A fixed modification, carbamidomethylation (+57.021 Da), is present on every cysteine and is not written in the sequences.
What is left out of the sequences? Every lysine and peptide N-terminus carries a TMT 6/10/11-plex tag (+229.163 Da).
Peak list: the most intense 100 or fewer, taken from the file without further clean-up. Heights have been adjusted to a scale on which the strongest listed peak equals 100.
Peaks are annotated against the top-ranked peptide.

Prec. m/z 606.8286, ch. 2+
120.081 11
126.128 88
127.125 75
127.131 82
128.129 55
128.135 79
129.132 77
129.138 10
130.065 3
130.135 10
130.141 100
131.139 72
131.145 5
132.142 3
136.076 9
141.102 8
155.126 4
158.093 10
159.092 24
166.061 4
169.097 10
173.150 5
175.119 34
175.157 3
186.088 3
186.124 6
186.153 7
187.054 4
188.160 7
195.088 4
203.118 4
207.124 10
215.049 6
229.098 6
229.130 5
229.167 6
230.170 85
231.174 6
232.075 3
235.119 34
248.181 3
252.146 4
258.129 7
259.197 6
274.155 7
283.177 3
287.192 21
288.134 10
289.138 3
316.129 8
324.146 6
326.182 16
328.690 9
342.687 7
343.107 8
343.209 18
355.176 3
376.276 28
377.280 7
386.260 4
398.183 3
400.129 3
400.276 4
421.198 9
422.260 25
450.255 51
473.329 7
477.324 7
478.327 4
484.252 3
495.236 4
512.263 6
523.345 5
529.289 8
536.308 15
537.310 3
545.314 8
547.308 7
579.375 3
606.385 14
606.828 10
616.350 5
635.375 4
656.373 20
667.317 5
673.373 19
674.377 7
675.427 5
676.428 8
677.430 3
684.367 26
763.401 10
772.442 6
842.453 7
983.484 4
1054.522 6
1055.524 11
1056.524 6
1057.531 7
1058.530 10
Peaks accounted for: 175.119 y1, 343.209 y3, 529.289 y4, 763.401 y6, 287.192 b1, 450.255 b2, 547.308 b3, 684.367 b4, 342.687 b4 2+, 484.252 b6 2+, 158.093 y1-NH3, 229.130 y2-NH3, 326.182 y3-NH3, 512.263 y4-NH3, 259.197 a1, 422.260 a2, 656.373 a4, 606.828 p 2+, 355.176 int. WPA, 398.183 int. YPH, 421.198 int. PHW, 136.076 Y immonium, 159.092 W immonium, 230.170 cleaved tag, 126.128 reporter, 127.125 reporter, 127.131 reporter, 128.129 reporter, 128.135 reporter, 129.132 reporter, 129.138 reporter, 130.135 reporter, 130.141 reporter, 131.139 reporter, 131.145 reporter, 132.142 reporter 13C, 231.174 cleaved tag 13C
Suggested sequence: GYPHWPAR
Match confidence: secure
Mods: only the fixed ones | Error: +2.0 ppm | Intensity explained: 71% | Cleavages seen: 7 of 7 | Neutral mass: 1211.643 Da | Stretches of unproven order: none

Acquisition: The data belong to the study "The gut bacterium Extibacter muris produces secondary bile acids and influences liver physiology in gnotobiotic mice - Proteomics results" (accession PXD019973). Material from Mus musculus was analysed. Recorded for this sample: material: liver. Proteolytic enzyme: trypsin. The peptides were measured on Q Exactive HF.